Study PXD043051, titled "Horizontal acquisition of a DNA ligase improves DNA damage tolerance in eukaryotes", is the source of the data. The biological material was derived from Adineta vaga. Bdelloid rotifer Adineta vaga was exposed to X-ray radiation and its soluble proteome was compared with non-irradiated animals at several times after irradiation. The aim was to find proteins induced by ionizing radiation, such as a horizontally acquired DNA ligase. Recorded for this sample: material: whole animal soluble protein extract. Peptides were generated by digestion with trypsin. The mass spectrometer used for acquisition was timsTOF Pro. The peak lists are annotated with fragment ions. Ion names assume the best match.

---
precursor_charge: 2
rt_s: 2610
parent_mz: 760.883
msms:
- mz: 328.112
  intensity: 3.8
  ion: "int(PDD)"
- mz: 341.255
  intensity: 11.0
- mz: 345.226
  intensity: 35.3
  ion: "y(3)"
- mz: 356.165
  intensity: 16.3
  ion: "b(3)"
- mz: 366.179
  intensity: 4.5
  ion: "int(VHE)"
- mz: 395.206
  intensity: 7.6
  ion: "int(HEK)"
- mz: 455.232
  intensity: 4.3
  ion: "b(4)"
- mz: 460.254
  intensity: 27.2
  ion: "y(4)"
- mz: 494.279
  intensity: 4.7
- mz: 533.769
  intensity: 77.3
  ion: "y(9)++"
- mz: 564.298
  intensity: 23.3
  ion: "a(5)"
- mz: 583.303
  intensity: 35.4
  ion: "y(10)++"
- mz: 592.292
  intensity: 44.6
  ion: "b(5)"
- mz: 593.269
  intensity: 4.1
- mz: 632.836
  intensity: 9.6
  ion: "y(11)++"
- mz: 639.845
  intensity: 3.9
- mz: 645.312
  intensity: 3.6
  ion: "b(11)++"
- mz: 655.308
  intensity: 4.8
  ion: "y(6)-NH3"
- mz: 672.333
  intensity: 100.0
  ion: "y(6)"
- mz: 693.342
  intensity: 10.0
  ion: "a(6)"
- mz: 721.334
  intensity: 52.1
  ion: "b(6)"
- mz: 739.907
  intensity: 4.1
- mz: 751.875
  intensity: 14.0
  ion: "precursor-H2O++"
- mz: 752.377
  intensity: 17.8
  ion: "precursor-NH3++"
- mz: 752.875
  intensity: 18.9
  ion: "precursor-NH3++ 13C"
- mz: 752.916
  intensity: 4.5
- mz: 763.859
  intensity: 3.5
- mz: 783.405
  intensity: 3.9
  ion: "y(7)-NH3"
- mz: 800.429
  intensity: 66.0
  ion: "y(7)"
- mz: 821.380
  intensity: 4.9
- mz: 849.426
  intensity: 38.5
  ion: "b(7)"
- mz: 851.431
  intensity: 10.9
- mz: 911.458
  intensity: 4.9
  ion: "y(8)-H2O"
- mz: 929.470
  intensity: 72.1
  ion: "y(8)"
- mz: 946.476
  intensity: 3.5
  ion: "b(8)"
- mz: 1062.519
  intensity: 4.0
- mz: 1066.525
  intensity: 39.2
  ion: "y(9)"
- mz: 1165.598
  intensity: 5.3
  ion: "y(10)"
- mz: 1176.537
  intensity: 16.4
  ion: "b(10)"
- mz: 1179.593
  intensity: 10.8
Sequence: C[Pyro-carbamidomethyl]LVVHEKPDDLGR
Assignment confidence: 75%
Also possible: something unlisted (25%)
Observed mass: 1519.751 Da